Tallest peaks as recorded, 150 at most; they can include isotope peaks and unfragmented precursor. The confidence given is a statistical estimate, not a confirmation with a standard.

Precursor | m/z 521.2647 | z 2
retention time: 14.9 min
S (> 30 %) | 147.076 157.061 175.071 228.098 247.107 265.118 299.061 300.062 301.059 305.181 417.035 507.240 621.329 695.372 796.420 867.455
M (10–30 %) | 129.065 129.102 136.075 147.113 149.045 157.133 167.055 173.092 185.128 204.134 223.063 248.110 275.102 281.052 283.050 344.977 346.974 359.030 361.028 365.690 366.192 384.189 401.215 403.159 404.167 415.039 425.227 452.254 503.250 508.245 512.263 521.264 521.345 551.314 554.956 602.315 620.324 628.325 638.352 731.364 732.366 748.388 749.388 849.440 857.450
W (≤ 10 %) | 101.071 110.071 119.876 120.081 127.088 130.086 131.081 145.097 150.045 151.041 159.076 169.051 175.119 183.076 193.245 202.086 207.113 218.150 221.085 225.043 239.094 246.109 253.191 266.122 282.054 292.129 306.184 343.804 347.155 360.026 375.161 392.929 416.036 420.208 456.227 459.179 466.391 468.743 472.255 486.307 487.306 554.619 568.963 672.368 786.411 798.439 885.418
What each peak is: imm F 120.081, y1-H2O 129.102, y1-NH3 130.086, a2 147.076, y1 147.113, b2-H2O 157.061, b2 175.071, y2 204.134, b3-H2O 228.098, b3 246.109, y3 305.181, y3 isotope 306.184, b4 347.155, y9-H2O++ 425.227, y4 452.254, y10-H2O++ 468.743, prec-H2O++ 512.263, prec++ 521.264, y5 551.314, y6-NH3 621.329, y6 638.352, y7 695.372, y8 796.420, y9-H2O 849.440, y9 867.455
Peptide matches:
#1 SSATGSVFTGK - near certain
Molecular formula: C44H72N12O17
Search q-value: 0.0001

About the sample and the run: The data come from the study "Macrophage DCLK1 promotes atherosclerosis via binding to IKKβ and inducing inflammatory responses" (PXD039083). The analysed material came from Homo sapiens. Sample conditions: strain: HEK293T; material: cell lysate immunoprecipitate; genotype: Flag-DCLK1 overexpression; extract: co-immunoprecipitation. Proteolysis was carried out with trypsin. MS2 spectra: HCD, acquired on Q Exactive Plus.